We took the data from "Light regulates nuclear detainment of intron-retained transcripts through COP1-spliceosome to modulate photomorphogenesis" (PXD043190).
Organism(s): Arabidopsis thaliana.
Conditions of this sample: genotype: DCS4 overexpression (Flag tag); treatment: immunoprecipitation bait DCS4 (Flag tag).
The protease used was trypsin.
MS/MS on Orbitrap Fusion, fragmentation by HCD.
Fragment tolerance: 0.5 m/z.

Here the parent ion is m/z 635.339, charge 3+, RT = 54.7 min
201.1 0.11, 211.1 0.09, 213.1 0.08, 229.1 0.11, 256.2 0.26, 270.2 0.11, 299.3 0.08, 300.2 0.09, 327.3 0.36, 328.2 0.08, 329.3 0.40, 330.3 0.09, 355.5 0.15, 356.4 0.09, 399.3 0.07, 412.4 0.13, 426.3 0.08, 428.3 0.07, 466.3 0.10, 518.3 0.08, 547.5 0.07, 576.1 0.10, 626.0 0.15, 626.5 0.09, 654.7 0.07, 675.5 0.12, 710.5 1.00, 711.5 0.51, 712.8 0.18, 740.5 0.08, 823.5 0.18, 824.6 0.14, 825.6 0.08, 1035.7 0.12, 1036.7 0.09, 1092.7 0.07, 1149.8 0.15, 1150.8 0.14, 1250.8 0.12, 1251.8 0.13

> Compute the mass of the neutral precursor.
1902.995 Da, from (m/z − 1.00728) × 3.

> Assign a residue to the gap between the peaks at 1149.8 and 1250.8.
The step is 101.0; threonine (T) has residue mass 101.0 and matches it.

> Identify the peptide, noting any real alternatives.
- GVVAVEVTGGPDIPFHPGR (high, 99%)

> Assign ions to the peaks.
256.2 = b3 | 299.3 = a4 | 327.3 = b4 | 329.3 = y3 | 412.4 = y7++ | 426.3 = b5 | 466.3 = y4 | 518.3 = y9++ | 626.0 = y12++ | 654.7 = b7 | 675.5 = y13++ | 710.5 = y6 | 711.5 = y6 iso1 | 823.5 = y7 | 1035.7 = y9 | 1036.7 = y9 iso1 | 1092.7 = y10 | 1149.8 = y11 | 1150.8 = y11 iso1 | 1250.8 = y12